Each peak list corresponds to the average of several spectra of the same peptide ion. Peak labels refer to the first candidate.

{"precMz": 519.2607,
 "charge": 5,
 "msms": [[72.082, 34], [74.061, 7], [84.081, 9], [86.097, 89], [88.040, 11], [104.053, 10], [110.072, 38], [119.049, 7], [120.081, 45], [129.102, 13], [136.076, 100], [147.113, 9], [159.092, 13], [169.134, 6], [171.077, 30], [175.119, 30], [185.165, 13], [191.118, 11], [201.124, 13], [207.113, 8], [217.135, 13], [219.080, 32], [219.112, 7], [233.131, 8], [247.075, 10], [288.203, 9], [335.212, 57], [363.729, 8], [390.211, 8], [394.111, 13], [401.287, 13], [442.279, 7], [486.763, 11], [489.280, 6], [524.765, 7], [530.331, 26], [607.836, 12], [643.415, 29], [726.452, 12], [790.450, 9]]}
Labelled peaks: {"175.119": "y1 +R", "288.203": "y2 +L", "442.279": "y4 +PG", "335.212": "y6 2+ +AR", "607.836": "y11 2+", "489.280": "y9-NH3 2+", "86.097": "Imm-L/I", "88.040": "Imm-D", "110.072": "Imm-H", "136.076": "Imm-Y", "159.092": "Imm-W"}
Best hit: YDLPGHSGDIWHGYLPDARPGLR (60%)

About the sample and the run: organism=Escherichia coli. Fragment ions were generated by HCD.